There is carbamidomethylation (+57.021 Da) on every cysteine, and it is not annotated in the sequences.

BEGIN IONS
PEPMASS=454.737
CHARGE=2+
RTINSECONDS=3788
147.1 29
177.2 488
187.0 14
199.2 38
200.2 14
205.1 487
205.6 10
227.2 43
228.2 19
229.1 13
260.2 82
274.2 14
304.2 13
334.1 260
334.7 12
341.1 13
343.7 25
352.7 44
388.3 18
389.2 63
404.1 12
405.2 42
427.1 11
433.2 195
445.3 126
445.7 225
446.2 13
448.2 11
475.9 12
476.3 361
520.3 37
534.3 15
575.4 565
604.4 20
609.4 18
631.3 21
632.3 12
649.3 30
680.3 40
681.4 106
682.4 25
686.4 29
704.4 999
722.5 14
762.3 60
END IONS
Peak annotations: 147.1 is y1 +K, 260.2 is y2 +L, 389.2 is y3 +E, 476.3 is y4 +S, 575.4 is y5 +V, 704.4 is y6 +E, 352.7 is y6^2, 205.1 is b2 +GF, 334.1 is b3 +E, 433.2 is b4 +V, 520.3 is b5 +S, 649.3 is b6 +E, 762.3 is b7 +L, 686.4 is y6-H2O, 343.7 is y6-H2O^2, 631.3 is b6-H2O, 177.2 is a2, 405.2 is a4, 445.7 is precursor-H2O^2
Plausible peptides:
1. GFEVSELK - 99%
Mods: none | Chemical formula: C41H65N9O14 | Theoretical neutral mass: 907.4651 Da | Share of listed intensity explained: 86% | Cleavages seen: 6 of 7 | Source protein: aspartate-semialdehyde dehydrogenase (AB1Y20_021501, A0AB34JIF0) | Observed mass: 907.459 Da | Order not fixed by the main ion series: G1-F2

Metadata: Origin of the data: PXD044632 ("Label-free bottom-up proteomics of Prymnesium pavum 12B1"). Source organism: Prymnesium parvum. Recorded for this sample: strain: 12B1; material: lyophilized cell pellet; extract: tryptic peptides (urea/SDS lysate). Protease used: trypsin. Acquisition details: instrument Orbitrap Fusion, fragmentation CID. Expect fragment mass errors of up to 0.5 m/z.